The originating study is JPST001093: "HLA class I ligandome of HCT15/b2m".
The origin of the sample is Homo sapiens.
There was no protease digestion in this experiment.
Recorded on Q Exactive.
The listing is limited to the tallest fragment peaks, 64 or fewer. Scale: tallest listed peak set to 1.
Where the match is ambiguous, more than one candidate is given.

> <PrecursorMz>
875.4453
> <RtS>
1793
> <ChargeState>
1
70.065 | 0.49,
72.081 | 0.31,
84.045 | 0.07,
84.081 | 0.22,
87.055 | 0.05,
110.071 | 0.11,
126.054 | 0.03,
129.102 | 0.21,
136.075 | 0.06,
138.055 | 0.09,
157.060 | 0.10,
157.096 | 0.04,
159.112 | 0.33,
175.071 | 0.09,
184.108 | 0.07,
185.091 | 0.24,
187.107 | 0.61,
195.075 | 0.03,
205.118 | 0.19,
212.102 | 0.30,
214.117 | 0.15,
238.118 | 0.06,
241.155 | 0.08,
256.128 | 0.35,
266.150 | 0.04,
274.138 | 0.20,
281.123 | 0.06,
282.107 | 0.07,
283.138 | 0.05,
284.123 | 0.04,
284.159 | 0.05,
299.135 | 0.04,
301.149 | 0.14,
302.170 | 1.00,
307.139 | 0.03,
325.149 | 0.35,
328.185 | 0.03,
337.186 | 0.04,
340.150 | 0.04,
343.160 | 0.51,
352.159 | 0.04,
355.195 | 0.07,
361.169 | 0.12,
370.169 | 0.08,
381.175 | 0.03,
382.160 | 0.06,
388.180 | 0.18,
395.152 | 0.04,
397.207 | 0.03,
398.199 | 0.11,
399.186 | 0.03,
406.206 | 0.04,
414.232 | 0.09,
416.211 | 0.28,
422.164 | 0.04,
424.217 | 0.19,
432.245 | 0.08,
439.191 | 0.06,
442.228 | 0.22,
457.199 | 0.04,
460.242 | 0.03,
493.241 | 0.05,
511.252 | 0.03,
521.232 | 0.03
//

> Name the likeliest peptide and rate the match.
* SVSSVNPSV - very high, 99%

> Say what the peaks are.
302.170 y(3) | 187.107 b(2) | 343.160 b(4)-H2O | 70.065 imm(P) | 159.112 a(2) | 72.081 imm(V) | 212.102 internal NP | 416.211 y(4) | 185.091 internal PS | 442.228 b(5)-H2O | 274.138 b(3) | 205.118 y(2) | 388.180 internal SSVN | 214.117 internal VN | 301.149 internal SVN | 361.169 b(4) | 398.199 y(4)-H2O | 157.060 internal SS-H2O | 175.071 internal SS | 432.245 a(5) | 184.108 internal NP-CO | 281.123 internal NPS-H2O | 87.055 imm(N) | 284.159 y(3)-H2O | 283.138 internal SVN-H2O | 157.096 internal PS-CO | 299.135 internal NPS | 399.186 y(4)-NH3 | 460.242 b(5)